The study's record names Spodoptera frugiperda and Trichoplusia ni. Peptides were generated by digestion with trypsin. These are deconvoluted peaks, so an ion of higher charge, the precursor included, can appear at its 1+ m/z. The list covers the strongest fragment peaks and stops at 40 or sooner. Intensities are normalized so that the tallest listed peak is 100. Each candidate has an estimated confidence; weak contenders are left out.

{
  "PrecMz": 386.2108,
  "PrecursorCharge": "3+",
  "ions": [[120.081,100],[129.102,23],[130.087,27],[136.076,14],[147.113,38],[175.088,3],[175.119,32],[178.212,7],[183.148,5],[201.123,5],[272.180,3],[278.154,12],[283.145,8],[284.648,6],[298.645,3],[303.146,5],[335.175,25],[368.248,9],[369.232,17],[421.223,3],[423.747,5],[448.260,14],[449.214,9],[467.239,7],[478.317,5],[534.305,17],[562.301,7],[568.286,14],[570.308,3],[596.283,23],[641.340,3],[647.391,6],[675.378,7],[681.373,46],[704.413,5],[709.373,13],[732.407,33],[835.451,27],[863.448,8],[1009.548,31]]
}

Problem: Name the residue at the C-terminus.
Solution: Lysine, written K.

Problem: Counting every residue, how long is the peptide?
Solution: The peptide is 9 residues long.

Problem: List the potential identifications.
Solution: FYREILGMK
Probability correct: 99%
Close rivals: none found

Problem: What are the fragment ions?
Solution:
120.081  F immonium
681.373  a5
147.113  y1
1009.548  y8
130.087  y1-NH3
335.175  y3
129.102  y1-H2O
596.283  b4
448.260  y4
568.286  a4
136.076  Y immonium
709.373  b5
278.154  y2
449.214  internal YRE
283.145  a2
467.239  b3
562.301  internal YREI
423.747  y7^2
298.645  b4^2

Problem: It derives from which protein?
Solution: SFRICE_004406 (SFRICE_004406, A0A2H1V5H5, Spodoptera frugiperda), residues 22 to 30; it is shared, with other genes numbering 2.

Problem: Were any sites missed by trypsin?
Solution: Yes; the enzyme missed 1, after R3.